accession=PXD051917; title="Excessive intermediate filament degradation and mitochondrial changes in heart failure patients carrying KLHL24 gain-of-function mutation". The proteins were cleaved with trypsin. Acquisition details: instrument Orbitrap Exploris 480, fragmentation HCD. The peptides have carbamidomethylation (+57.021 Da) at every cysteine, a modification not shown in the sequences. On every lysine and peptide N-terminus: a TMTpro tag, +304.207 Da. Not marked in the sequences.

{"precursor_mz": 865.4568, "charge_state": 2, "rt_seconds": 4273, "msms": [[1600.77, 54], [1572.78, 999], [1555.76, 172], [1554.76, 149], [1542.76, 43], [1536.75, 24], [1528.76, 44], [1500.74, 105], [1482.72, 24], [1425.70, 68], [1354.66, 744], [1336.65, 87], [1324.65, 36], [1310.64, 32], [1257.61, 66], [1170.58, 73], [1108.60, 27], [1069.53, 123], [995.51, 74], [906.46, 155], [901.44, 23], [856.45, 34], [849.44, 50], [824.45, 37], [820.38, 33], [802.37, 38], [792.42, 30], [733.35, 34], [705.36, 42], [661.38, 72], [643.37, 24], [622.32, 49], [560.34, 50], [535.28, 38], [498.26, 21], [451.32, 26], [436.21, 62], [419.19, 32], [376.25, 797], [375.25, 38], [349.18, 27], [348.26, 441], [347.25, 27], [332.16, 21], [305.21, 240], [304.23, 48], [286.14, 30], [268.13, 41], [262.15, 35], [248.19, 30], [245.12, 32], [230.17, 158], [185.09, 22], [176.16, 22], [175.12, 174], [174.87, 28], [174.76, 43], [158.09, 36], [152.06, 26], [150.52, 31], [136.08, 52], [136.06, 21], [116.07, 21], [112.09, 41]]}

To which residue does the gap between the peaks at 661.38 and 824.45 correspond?
Measured gap 163.07 versus residue mass 163.06: a match to tyrosine (Y).

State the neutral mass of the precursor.
In daltons, 1728.899, from (m/z − 1.00728) × 2.

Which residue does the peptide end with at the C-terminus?
Arginine (R).

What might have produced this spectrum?
APSTYGGGLSVSSSR
Match confidence: very strong

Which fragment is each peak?
112.09 = imm R-NH3 | 136.08 = imm Y | 158.09 = y(1)-NH3 | 175.12 = y(1) | 185.09 = int. PS | 245.12 = y(2)-NH3 | 262.15 = y(2) | 268.13 = int. PST-H2O | 286.14 = int. PST | 305.21 = tag ion | 332.16 = y(3)-NH3 | 348.26 = a(1) | 349.18 = y(3) | 376.25 = b(1) | 419.19 = y(4)-NH3 | 436.21 = y(4) | 535.28 = y(5) | 560.34 = b(3) | 622.32 = y(6) | 643.37 = b(4)-H2O | 661.38 = b(4) | 792.42 = y(8) | 824.45 = b(5) | 849.44 = y(9) | 856.45 = prec-H2O++ | 906.46 = y(10) | 995.51 = b(8) | 1069.53 = y(11) | 1108.60 = b(9) | 1170.58 = y(12) | 1257.61 = y(13) | 1336.65 = y(14)-H2O | 1354.66 = y(14)